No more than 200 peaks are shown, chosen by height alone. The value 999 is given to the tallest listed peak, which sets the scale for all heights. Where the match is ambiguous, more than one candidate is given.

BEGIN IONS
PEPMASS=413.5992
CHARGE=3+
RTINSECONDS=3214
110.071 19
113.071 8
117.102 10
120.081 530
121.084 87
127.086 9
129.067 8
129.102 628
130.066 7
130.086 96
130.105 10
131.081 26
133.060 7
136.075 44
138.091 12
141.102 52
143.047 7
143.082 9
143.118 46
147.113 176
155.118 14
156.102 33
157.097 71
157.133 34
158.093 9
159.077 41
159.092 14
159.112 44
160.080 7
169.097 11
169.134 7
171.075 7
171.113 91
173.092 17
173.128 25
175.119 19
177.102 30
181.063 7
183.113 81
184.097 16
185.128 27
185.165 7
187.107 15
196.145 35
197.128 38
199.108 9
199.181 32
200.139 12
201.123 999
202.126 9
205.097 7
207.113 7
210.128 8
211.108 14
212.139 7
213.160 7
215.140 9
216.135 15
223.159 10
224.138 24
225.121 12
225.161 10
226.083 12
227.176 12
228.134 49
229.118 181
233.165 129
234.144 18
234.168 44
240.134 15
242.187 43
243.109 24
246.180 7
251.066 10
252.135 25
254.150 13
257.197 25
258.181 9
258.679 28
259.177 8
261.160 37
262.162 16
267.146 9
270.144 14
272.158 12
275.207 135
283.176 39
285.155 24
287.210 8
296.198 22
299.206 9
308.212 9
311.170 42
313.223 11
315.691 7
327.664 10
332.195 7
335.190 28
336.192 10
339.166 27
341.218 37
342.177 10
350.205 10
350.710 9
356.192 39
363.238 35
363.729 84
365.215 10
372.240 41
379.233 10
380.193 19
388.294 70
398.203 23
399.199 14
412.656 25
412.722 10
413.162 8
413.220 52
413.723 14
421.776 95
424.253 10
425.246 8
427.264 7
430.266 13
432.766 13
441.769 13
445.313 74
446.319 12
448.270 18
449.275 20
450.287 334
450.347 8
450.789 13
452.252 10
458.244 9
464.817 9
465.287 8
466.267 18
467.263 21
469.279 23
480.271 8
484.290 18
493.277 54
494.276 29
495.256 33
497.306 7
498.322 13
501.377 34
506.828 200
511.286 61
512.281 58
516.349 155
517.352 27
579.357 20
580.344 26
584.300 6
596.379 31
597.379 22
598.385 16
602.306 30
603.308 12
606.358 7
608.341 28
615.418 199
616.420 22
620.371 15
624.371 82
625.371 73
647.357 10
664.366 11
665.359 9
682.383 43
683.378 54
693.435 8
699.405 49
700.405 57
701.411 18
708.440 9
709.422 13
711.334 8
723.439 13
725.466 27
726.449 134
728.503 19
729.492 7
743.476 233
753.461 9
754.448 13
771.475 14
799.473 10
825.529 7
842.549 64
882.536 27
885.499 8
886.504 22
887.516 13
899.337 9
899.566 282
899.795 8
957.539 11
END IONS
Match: NT(-18.01)ISLLVAGLKK [0.50]; else NTIS(-18.01)LLVAGLKK [0.30]; else NIT(-18.01)SLLVAGLKK [0.10]
Identified fragments (top candidate):
y1-H2O: 129.10
y6: 615.42
y1: 147.11
y5: 516.35
y2: 275.21
y1-NH3: 130.09
b6: 624.37
y4: 445.31
y3: 388.29
b5: 511.29
b5-H2O: 493.28
b3: 311.17
a3: 283.18
a6: 596.38
b5-H2O M+1: 494.28
y5^2: 258.68
y5 M+1: 517.35
y2-H2O: 257.20
b4: 398.20
a6 M+1: 597.38
y6 M+1: 616.42
b4-H2O: 380.19
y7: 728.50
a6 M+2: 598.39
b7: 723.44
y4 M+1: 446.32
y4^2: 223.16
y1-H2O M+1: 130.11
y2-NH3: 258.18
y6^2: 308.21
y9^2: 464.82
b6-H2O: 606.36
b2-NH3: 181.06

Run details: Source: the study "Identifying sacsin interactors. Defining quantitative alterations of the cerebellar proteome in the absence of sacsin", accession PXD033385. Organisms in this study: Homo sapiens and Mus musculus. Sample conditions: strain: C57BL/6; material: cerebellum; genotype: Sacs knockout; extract: whole tissue lysate (8 M urea); method: Orbitrap Exploris 480. Digestion was done with trypsin. Spectra were acquired by HCD fragmentation.